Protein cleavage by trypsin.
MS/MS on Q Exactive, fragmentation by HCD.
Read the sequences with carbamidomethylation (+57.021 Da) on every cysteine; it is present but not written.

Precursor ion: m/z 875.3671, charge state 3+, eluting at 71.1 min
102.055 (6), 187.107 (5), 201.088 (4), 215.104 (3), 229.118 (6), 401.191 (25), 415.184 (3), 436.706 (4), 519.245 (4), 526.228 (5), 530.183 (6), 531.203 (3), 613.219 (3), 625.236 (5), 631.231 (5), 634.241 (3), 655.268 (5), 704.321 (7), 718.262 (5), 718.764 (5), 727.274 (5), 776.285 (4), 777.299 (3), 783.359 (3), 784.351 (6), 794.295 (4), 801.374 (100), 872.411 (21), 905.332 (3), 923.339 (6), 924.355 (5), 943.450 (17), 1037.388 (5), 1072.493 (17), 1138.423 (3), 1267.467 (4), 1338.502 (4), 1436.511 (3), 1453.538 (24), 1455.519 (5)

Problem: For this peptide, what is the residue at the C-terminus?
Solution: Lysine (K)

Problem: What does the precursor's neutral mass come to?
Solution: A neutral mass of 2623.079 Da follows from (m/z − 1.00728) × 3.

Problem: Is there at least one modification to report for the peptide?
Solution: None to report.

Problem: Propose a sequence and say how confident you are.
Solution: GGDGGGETYENTEADVEAAPGQNEEK 99%

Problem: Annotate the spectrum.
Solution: y4 = 519.25, y6 = 704.32, y7 = 801.37, y7^2+ = 401.19, y8 = 872.41, y8^2+ = 436.71, y9 = 943.45, y10 = 1072.49, b7 = 530.18, b8 = 631.23, b9 = 794.30, b10 = 923.34, b11 = 1037.39, b12 = 1138.42, b13 = 1267.47, b14 = 1338.50, b15 = 1453.54, y7-18 = 783.36, y7-17 = 784.35, b8-18 = 613.22, b9-18 = 776.29, b10-18 = 905.33, b15-17 = 1436.51, internal-DV-28 = 187.11, internal-EA = 201.09, internal-DV = 215.10, internal-VE = 229.12, internal-EADV = 415.18, internal-PGQNE = 526.23, internal-PGQNEE = 655.27, immonium E = 102.06

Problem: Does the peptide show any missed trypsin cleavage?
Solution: The peptide contains none.